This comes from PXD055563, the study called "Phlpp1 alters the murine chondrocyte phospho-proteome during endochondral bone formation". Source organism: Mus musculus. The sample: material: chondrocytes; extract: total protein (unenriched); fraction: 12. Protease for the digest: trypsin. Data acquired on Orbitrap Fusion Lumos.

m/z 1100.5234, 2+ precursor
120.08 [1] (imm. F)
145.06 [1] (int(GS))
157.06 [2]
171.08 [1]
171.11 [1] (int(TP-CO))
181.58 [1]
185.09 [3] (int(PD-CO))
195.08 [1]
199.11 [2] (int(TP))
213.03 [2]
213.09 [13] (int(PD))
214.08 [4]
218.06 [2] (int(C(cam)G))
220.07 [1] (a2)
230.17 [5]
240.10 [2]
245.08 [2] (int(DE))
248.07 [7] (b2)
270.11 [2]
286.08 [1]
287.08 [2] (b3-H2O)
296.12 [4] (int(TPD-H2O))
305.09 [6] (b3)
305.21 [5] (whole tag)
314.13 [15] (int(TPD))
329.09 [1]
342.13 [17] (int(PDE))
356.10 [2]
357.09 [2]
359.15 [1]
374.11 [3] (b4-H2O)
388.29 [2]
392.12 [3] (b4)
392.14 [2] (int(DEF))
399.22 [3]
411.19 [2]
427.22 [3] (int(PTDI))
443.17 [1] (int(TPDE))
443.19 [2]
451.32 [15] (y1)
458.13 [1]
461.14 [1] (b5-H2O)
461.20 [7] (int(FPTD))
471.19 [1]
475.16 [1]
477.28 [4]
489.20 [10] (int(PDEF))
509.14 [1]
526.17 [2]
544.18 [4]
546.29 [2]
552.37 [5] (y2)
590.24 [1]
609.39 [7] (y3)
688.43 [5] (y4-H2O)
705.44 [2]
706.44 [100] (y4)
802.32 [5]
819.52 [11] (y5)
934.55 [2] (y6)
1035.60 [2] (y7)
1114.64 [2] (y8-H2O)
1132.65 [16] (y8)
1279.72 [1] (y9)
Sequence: SC(cam)GSSTPDEFPTDIPGTK(tmtpro)
Certainty: 0.99
Precursor error: -0.2 ppm
Backbone bonds with an ion: 12 of 17
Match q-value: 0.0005
Organism: Mus musculus
Measured neutral mass: 2199.032 Da